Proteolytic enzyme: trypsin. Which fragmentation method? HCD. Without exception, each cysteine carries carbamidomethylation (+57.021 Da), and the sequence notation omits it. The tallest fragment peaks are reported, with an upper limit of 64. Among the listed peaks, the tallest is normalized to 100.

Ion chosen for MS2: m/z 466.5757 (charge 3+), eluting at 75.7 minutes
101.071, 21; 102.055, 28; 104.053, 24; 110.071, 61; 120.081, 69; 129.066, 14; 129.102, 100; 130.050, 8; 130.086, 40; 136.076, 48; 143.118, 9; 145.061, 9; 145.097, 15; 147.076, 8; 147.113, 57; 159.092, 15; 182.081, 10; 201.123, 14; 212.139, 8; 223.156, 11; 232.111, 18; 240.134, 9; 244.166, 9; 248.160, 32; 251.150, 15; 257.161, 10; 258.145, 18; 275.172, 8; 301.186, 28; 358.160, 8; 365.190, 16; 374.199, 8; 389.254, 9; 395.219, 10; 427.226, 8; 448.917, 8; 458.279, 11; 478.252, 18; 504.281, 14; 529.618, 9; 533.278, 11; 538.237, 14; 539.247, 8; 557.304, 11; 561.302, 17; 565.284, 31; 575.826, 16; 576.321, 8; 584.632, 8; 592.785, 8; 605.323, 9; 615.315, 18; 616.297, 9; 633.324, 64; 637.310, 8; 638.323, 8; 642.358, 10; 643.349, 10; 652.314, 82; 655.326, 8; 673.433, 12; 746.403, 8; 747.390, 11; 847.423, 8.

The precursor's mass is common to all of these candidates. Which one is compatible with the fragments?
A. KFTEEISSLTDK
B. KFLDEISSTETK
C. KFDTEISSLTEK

B: KFLDEISSTETK. Matching b and y ions: 1 for A, 9 for B and 1 for C.

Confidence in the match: 99%
Assignments: y1 147.11, y2 248.16, y4 478.25, y5 565.28, y6 652.31, b3 389.25, b4 504.28, b5 633.32, b6 746.40, y1-H2O 129.10, y1-NH3 130.09, y7-H2O 747.39, y7-H2O++ 374.20, b5-H2O 615.32, b5-NH3 616.30, b6-NH3++ 365.19, internal-LDE 358.16, E immonium 102.06, F immonium 120.08